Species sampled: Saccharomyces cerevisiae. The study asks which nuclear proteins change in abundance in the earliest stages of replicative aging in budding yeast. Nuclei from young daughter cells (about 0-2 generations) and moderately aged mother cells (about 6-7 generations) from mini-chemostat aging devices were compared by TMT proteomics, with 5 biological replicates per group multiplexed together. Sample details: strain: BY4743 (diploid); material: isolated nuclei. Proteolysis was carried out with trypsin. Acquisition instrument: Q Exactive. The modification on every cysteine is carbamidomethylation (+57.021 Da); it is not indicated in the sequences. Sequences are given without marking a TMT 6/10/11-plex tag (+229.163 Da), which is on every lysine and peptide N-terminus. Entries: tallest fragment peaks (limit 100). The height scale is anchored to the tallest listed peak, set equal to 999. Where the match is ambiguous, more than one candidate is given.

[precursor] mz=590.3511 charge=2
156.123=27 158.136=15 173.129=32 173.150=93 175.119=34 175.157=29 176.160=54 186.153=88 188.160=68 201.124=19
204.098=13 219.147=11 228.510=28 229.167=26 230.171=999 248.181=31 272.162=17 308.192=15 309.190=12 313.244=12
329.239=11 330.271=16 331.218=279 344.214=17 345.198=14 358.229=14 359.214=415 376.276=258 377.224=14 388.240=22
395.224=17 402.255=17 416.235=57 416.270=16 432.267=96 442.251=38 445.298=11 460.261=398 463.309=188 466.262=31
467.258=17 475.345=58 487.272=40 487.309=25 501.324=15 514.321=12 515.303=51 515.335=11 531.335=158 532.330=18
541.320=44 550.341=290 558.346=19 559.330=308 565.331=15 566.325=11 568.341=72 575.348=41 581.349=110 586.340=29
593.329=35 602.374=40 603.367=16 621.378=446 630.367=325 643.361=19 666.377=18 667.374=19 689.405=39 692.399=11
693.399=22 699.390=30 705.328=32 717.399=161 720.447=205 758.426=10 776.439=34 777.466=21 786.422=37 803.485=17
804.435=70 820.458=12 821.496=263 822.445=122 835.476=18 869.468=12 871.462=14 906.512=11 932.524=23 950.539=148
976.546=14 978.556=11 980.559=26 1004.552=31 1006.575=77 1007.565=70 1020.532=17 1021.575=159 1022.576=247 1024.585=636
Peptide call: ETVASSK, 0.99
PTMs: only the fixed ones | Elemental formula: C45[13C]8H92N10[15N]2O17 | Backbone bonds with an ion: 6 of 6 | Observed mass: 1178.688 Da
Annotation: 376.28 is y1 | 463.31 is y2 | 550.34 is y3 | 621.38 is y4 | 720.45 is y5 | 821.50 is y6 | 359.21 is b1 | 460.26 is b2 | 559.33 is b3 | 630.37 is b4 | 717.40 is b5 | 804.44 is b6 | 445.30 is y2-H2O | 532.33 is y3-H2O | 603.37 is y4-H2O | 803.49 is y6-H2O | 442.25 is b2-H2O | 541.32 is b3-H2O | 699.39 is b5-H2O | 786.42 is b6-H2O | 331.22 is a1 | 432.27 is a2 | 531.34 is a3 | 602.37 is a4 | 689.41 is a5 | 776.44 is a6 | 581.35 is precursor-H2O(2+) | 173.13 is internal-TV-CO | 201.12 is internal-TV | 272.16 is internal-TVA | 230.17 is tag ion